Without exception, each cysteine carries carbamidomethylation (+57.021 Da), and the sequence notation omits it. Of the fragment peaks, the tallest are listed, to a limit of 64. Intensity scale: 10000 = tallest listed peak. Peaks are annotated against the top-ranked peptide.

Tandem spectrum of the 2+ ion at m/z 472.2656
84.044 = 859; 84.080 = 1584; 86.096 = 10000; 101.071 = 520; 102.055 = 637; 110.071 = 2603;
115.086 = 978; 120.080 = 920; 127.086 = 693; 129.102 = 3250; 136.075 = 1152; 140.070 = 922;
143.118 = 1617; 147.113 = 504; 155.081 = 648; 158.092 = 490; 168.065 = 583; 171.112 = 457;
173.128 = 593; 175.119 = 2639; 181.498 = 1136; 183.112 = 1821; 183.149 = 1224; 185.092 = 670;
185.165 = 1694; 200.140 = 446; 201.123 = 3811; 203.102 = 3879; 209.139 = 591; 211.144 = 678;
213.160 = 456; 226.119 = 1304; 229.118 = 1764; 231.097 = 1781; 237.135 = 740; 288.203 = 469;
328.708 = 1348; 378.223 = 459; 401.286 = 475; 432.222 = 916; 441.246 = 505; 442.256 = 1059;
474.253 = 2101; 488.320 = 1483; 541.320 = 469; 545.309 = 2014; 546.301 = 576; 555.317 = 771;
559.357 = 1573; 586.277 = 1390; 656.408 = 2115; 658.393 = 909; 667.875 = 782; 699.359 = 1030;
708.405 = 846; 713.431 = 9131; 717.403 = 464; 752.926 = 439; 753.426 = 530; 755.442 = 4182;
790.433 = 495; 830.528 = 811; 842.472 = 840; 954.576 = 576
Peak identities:
175.119 y1
288.203 y2
401.286 y3
488.320 y4
559.357 y5
656.408 y6
328.708 y6²⁺
713.431 y7
842.472 y8
231.097 b2
158.092 y1-NH3
203.102 a2
226.119 int GPA
84.044 immonium E-H2O
86.096 immonium L/I
102.055 immonium E
Putative peptide: TEGPASLLR
Assignment confidence: secure
Runners-up: nothing close
Chemical formula: C40H70N12O14 | Monoisotopic mass: 942.5134 Da | Error: +3.4 ppm | Bond coverage: 8 of 8 | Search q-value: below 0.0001 | Protein match: Mitochondrial carrier superfamily protein (TGME49_293350, A0A125YWM7) | Organism: Toxoplasma gondii | Precursor neutral mass: 942.517 Da

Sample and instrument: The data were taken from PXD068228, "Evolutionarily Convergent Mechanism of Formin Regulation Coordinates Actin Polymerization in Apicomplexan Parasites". Source organism: Toxoplasma gondii ME49. The study asks how formin 1 (FRM1) in Toxoplasma gondii is positioned at the parasite apex and regulated during the switch from intracellular replication to motility. Proteins bound to beads, likely co-purifying with FRM1, were identified by mass spectrometry; this revealed a complex with a protein methyltransferase. Experimental condition: strain: ME49; extract: in-gel tryptic digest. Proteolysis: trypsin. Instrument = Orbitrap Eclipse.